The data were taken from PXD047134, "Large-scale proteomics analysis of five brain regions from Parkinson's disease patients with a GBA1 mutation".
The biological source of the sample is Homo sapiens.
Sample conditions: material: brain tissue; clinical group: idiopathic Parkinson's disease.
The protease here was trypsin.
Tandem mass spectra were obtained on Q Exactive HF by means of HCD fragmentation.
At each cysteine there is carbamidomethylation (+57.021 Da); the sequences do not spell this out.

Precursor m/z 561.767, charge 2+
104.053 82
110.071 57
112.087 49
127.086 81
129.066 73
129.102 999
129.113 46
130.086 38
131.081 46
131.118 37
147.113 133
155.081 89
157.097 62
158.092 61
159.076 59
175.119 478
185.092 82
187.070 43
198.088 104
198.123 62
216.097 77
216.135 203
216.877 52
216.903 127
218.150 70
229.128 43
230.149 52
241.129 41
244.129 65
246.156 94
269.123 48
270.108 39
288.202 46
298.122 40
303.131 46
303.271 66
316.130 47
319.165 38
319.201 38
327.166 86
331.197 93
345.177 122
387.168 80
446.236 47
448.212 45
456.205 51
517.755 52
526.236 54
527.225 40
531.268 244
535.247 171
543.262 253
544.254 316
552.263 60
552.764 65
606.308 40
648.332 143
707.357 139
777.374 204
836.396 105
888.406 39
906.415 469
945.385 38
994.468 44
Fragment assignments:
y2 +KA 218.150
y6 606.308
y7 +T 707.357
y8 +E 836.396
y10 +SA 994.468
b2 +AG 129.066
b3 +S 216.097
y7-H2O^2+ 345.177
b3-H2O 198.088
b4-H2O 269.123
parent-H2O^2+ 552.764
Best match: AGSAETESATKA
Conf.: 90%
Lower-ranked matches: none
Mods: none; Bonds covered: 6 of 11; Protein: Neuromodulin (GAP43, P17677); Cleavage: one end was not made by the enzyme; Residues whose order the peaks leave open: A1-G2, E7-T10, K11-A12